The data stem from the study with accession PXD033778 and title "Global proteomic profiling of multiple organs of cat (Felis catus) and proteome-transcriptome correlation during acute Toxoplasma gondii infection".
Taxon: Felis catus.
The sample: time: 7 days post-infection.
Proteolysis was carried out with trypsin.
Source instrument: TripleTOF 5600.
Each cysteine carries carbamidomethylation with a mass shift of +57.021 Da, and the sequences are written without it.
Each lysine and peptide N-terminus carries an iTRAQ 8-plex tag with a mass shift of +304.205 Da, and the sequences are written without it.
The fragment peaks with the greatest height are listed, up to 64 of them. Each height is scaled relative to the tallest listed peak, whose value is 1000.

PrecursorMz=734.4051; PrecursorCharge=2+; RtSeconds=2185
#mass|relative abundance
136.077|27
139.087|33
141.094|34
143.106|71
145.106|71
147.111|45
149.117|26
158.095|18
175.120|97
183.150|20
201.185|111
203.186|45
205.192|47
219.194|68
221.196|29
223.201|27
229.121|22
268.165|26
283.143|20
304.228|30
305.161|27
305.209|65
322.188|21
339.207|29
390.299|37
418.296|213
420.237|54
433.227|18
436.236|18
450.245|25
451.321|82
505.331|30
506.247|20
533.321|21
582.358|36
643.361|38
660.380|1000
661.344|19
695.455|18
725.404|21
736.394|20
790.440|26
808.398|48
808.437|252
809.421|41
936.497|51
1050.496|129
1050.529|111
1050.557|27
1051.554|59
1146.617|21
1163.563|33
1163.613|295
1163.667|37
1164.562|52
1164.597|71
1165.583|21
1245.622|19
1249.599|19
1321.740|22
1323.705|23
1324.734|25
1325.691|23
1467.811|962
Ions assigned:
  175.12 y1 +R
  322.19 y2 +F
  436.24 y3 +N
  1050.53 y9
  418.30 b1 +I
  1146.62 b8
  158.10 y1-NH3
  305.16 y2-NH3
  390.30 a1
  725.40 precursor-H2O++
  1467.81 precursor
Peptide: IATEAIENFR
Certainty: strong, 90%
Not ruled out: n/a
Modified residues: only the fixed ones | Formula: C58[13C]7H106N17[15N]O20 | Calculated mass: 1466.8036 Da | Error: -5.4 ppm | Intensity explained: 31% | Backbone bonds with an ion: 4 of 9 | Species: Felis catus | Neutral mass: 1466.796 Da | Order not fixed by the main ion series: A2-E7